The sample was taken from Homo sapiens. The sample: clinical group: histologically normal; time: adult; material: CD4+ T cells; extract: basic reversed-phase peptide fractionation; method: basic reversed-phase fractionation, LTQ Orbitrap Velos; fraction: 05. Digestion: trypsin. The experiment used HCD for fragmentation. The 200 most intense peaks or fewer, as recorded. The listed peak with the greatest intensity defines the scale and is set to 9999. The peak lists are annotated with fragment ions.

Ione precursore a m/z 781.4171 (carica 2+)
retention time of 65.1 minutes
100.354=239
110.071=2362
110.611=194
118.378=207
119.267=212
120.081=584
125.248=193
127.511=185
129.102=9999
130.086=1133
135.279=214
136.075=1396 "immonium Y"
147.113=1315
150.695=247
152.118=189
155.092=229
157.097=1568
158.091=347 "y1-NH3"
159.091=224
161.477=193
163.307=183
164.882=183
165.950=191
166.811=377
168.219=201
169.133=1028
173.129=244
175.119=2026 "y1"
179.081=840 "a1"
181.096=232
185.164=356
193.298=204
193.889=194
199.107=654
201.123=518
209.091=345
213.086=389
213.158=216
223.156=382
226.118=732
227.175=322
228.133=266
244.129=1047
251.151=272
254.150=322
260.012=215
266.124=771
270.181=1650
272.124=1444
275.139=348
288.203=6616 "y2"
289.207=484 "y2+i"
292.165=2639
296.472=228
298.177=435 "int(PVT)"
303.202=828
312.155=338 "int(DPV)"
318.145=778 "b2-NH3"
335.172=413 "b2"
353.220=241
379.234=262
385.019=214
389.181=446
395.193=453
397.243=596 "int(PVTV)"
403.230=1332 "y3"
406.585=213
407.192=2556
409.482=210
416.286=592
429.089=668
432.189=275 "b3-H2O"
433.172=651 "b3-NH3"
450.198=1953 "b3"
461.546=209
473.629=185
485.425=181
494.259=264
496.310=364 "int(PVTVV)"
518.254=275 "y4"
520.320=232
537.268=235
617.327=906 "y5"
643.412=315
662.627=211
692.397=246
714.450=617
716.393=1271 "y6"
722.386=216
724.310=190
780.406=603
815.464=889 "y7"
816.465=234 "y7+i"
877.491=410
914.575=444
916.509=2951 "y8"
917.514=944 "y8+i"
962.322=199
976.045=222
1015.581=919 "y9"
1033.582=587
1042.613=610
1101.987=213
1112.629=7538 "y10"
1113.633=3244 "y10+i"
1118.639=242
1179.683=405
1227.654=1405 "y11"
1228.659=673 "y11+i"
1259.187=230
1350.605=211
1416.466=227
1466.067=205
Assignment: (+43.01)-YKDPVTVVVDDLR [firm, 99%]
Mods: carbamylation on the N-terminus
Mass error: +3.1 ppm
Share of listed intensity explained: 44%
Observed mass: 1560.820 Da
Order not shown by the fragments: Y1-K2